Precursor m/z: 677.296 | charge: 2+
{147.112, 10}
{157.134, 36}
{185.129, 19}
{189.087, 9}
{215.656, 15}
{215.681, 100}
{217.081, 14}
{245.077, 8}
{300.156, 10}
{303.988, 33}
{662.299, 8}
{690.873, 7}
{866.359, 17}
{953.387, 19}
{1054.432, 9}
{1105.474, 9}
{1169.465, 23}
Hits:
1. AIDTSGM[Oxidation]EEQEK (very high)
Chemical formula: C53H88N14O25S
Monoisotopic mass: 1352.5766 Da
Bond coverage: 6 of 11
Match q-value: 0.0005
Observed mass: 1352.577 Da
Residues whose order the peaks leave open: A1-I2, G6-M7, E8-E11
Explained peaks:
m/z 157.13: a(2)
m/z 1169.47: y(10)
m/z 953.39: y(8)
m/z 185.13: b(2)
m/z 866.36: y(7)
m/z 217.08: int. DT
m/z 147.11: y(1)
m/z 300.16: b(3)
m/z 189.09: int. TS
m/z 1054.43: y(9)
m/z 662.30: y(5)

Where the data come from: Taxon: Bos taurus. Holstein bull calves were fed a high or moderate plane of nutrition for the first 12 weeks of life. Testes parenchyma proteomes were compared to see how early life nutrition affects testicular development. Recorded for this sample: material: testes parenchyma. Digestion protease: trypsin. Instrument: Q Exactive; fragmentation: HCD.